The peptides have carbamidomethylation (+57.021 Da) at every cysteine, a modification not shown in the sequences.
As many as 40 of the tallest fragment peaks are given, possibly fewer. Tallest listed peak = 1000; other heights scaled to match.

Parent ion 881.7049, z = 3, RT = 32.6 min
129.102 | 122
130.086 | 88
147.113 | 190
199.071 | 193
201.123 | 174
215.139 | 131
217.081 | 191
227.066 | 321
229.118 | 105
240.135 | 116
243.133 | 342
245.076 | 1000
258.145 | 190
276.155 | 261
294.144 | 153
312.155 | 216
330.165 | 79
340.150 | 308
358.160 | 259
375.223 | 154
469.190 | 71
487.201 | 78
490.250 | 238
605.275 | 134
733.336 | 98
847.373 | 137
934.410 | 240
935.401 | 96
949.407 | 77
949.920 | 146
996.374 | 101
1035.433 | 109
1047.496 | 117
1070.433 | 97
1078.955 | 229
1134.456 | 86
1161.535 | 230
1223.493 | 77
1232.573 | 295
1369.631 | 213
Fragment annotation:
245.08: b2
243.13: internal LE
227.07: b2-H2O
340.15: b3-H2O
1232.57: y11
276.16: y2
358.16: b3
934.41: y8
490.25: y4
1161.54: y10
1078.96: y20(2+)
1369.63: y12
217.08: a2
147.11: y1
258.15: y2-H2O
201.12: internal LS
375.22: y3
847.37: y7
605.28: y5
215.14: internal LE-CO
129.10: y1-H2O
1047.50: y9
1035.43: y19(2+)
229.12: internal DL
733.34: y6
1070.43: y20-NH3(2+)
130.09: y1-NH3
330.17: a3
487.20: b4
949.41: y17(2+)
469.19: b4-H2O
Leading candidate: EDLESGDGN[+0.9840]NNQHANLSNQDDVEK (30%); EDLESGDGNN[+0.9840]NQHANLSNQDDVEK (30%); EDLESGDGNNN[+0.9840]QHANLSNQDDVEK (25%); EDLESGDGNNNQ[+0.9840]HANLSNQDDVEK (10%)
The site of the modification is ambiguous.
Protein: Acrosomal protein KIAA1210 (KIAA1210, Q9ULL0)
Protein's organism: Homo sapiens

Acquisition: Species: Homo sapiens. Conditions of this sample: clinical group: histologically normal; time: adult; material: testis; extract: basic reversed-phase peptide fractionation; method: basic reversed-phase fractionation, LTQ Orbitrap Elite; fraction: 08. Proteins were digested with trypsin. Fragmentation type: HCD.